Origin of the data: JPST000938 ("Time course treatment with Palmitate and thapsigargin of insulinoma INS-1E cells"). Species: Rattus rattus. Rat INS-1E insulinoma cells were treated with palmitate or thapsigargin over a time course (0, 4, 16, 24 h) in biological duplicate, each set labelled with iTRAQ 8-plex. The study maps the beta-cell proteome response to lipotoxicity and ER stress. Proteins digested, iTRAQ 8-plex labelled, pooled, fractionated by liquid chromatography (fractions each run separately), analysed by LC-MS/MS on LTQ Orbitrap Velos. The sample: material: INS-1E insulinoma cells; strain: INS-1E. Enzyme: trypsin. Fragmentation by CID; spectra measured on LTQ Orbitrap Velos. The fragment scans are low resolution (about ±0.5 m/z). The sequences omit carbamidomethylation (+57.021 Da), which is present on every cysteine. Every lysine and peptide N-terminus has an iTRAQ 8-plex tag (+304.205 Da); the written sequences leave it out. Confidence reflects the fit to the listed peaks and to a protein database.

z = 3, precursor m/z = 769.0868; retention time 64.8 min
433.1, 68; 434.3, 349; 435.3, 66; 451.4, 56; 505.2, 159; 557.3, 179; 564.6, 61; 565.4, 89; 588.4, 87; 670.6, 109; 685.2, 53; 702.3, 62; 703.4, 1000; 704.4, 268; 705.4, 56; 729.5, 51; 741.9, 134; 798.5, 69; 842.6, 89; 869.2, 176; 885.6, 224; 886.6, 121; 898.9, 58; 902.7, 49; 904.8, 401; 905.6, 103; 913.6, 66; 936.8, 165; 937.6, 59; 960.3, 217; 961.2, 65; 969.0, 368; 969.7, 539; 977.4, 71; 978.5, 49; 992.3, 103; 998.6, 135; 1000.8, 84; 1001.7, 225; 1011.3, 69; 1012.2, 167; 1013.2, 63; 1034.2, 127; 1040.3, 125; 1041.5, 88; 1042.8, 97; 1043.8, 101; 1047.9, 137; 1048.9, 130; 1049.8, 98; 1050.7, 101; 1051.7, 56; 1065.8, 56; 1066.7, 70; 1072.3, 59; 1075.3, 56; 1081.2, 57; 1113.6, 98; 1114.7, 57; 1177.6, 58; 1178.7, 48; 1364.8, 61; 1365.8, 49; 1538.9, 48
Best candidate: EAM[+15.9949]DPIAELLSQLSGVRR (confidence 0.90)
PTMs: oxidation on M3
Precursor error: -1.2 ppm
Explained intensity: 22%
Neutral mass: 2304.239 Da
Peak identities: 434.3 = b1, 435.3 = b1 13C, 505.2 = b2, 557.3 = y5-NH3, 702.3 = b10++, 798.5 = y7-NH3, 885.6 = y8-NH3, 886.6 = y8-NH3 13C, 902.7 = y8, 936.8 = y17++, 977.4 = b6, 978.5 = b6 13C, 998.6 = y9-NH3, 1177.6 = b8, 1178.7 = b8 13C, 1538.9 = y14